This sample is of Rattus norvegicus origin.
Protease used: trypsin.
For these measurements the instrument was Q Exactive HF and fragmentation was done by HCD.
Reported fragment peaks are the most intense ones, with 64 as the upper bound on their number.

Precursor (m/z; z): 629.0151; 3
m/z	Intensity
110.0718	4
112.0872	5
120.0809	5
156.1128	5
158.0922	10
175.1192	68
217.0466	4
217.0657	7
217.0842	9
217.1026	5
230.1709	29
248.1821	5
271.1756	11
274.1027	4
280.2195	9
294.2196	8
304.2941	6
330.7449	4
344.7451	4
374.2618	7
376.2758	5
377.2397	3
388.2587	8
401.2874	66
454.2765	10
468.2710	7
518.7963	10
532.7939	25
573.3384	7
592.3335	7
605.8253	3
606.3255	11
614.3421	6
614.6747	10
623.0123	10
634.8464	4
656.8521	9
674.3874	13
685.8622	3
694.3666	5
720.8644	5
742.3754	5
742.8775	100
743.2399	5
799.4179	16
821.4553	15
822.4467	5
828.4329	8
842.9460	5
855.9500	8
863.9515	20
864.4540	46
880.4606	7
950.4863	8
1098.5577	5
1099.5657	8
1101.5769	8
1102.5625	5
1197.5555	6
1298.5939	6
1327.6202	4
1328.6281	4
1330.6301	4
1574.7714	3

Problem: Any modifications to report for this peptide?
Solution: Yes. On the peptide: a TMT 6/10/11-plex tag on the N-terminus, a TMT 6/10/11-plex tag on K1 and carbamidomethylation on C4.

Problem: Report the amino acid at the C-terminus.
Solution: Arginine, written R.

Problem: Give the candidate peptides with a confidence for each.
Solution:
#1 (tmt)-K(tmt)TSC(cam)EFTGDILR [99%]

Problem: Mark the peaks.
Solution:
  112.09 imm R-NH3
  120.08 imm F
  158.09 y1-NH3
  175.12 y1
  230.17 whole tag
  271.18 y2-NH3
  274.10 internal TGD
  294.22 b1++
  344.75 b2++
  388.26 b3++
  401.29 y3
  468.27 b4++
  532.79 b5++
  573.34 y5
  606.33 b6++
  623.01 p-H2O+++
  656.85 b7++
  674.39 y6
  742.88 b9++
  799.42 b10++
  821.46 y7
  855.95 b11++
  950.49 y8
  1197.56 y10
  1298.59 y11

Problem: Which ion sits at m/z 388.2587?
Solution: m/z 388.2587 is labelled b3++, which refers to the first 3 residues (KTS), charge 2+.

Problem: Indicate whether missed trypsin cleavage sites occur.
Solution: Missed after K1; count 1.